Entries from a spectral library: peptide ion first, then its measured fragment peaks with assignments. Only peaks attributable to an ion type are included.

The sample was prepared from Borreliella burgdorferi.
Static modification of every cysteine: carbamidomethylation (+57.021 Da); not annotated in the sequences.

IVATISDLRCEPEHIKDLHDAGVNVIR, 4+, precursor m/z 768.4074
pic 110.071 intensité 136 "immonium H" | pic 173.092 intensité 35 "int(AT)" | pic 175.119 intensité 92 "y1+" | pic 185.165 intensité 692 "a2+" | pic 187.145 intensité 29 "int(TI-CO)"
pic 213.160 intensité 346 "b2+" | pic 215.139 intensité 54 "int(TI)" | pic 251.151 intensité 30 "int(HI)" | pic 284.197 intensité 76 "b3+" | pic 342.178 intensité 40 "int(AGVN)"
pic 367.233 intensité 53 "b4-H2O+" | pic 490.768 intensité 105 "y9++" | pic 501.316 intensité 35 "y4+" | pic 547.310 intensité 70 "y10++" | pic 604.823 intensité 36 "y11++"
pic 657.405 intensité 85 "y6+" | pic 668.871 intensité 121 "y12++" | pic 725.412 intensité 101 "y13++" | pic 728.442 intensité 271 "y7+" | pic 791.081 intensité 157 "y20+++"
pic 793.944 intensité 83 "y14++" | pic 811.406 intensité 30 "b14++" | pic 843.469 intensité 341 "y8+" | pic 896.130 intensité 196 "y23+++" | pic 906.992 intensité 100 "y16++"
pic 929.812 intensité 221 "y24+++" | pic 930.147 intensité 456 "y24+++ 13C" | pic 953.491 intensité 1000 "y25+++" | pic 980.524 intensité 378 "y9+" | pic 986.513 intensité 263 "y26+++"
pic 989.504 intensité 35 "b17++" | pic 990.005 intensité 54 "b17++ 13C" | pic 1051.520 intensité 31 "y18++" | pic 1093.611 intensité 185 "y10+" | pic 1208.636 intensité 284 "y11+"
pic 1258.645 intensité 29 "b11+" | pic 1278.628 intensité 38 "y22-NH3++" | pic 1336.730 intensité 241 "y12+" | pic 1449.805 intensité 45 "y13+"
Chance of being right: 99%